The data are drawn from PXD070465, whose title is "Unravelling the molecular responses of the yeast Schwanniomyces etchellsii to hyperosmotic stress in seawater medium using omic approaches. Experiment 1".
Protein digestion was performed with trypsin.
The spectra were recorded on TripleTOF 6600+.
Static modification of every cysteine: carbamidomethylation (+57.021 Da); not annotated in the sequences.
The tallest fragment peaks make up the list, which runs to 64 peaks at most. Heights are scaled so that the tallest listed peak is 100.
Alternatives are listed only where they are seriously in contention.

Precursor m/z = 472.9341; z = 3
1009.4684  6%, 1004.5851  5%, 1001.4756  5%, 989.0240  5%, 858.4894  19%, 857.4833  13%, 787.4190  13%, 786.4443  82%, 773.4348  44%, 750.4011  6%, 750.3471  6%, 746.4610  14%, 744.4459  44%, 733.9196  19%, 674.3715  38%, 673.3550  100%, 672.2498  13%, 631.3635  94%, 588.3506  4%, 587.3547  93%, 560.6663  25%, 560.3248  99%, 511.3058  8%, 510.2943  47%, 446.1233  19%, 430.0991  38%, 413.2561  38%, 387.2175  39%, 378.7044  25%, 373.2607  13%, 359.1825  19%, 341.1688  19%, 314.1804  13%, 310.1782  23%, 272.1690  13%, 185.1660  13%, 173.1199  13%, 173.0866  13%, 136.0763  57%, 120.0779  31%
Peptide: KNAVFALYSIYK
Probability correct: 99%
Formula: C69H105N15O17 | Mass error: -0.6 ppm | Explained intensity: 51% | Backbone bonds with an ion: 7 of 11 | Measured neutral mass: 1415.780 Da
Fragment annotation: 136.0763 [Y immonium] | 310.1782 [y2] | 314.1804 [b3] | 413.2561 [b4] | 510.2943 [y4] | 560.3248 [b5] | 631.3635 [b6] | 673.3550 [y5] | 744.4459 [b7] | 786.4443 [y6] | 857.4833 [y7]